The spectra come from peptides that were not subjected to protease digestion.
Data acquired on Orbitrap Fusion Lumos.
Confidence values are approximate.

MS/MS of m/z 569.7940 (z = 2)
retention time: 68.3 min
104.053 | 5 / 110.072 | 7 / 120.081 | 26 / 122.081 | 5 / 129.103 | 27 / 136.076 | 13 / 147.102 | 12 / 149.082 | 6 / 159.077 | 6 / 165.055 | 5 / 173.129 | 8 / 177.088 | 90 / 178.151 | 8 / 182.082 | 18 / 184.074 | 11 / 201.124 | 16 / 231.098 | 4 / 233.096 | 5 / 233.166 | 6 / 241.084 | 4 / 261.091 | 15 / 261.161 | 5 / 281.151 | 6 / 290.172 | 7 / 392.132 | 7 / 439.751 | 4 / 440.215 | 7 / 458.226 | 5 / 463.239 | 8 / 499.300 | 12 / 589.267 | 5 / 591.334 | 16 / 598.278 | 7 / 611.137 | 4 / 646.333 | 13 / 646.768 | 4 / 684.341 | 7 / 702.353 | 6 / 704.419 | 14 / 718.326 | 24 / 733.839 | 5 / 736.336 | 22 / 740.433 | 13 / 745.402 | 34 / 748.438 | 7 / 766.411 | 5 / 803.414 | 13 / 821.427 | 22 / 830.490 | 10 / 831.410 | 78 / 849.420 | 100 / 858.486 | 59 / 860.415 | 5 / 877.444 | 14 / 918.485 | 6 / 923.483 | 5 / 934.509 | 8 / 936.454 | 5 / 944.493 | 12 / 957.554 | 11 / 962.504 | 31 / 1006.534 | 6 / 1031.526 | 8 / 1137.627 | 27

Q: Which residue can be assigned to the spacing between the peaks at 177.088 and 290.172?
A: The gap comes to 113.084. The residue that fits is leucine or isoleucine (L/I), residue mass 113.084.

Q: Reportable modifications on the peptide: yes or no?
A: No, none to report.

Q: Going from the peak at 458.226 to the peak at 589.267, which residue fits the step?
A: The gap equals 131.041 and corresponds to methionine (M), which has a residue mass of 131.040.

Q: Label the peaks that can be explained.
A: 177.088 y2 +SA, 290.172 y3 +I, 458.226 b4, 589.267 b5 +M, 736.336 b6 +F, 849.420 b7 +L, 962.504 b8 +I, 159.077 y2-18, 241.084 b2-18, 440.215 b4-18, 718.326 b6-18, 831.410 b7-18, 944.493 b8-18, 1031.526 b9-18, 231.098 a2, 821.427 a7, 934.509 a8, 173.129 internal IS-28, 201.124 internal IS, 233.166 internal FL-28, 261.161 internal FL, 463.239 internal AMFL, 104.053 M immonium, 120.081 F immonium

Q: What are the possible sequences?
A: EEKAMFLISA [99%]

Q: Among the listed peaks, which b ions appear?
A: b4, b5, b6, b7 and b8.

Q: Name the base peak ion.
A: m/z 849.420 is identified as b7, representing the first 7 residues (EEKAMFL), charge 1+.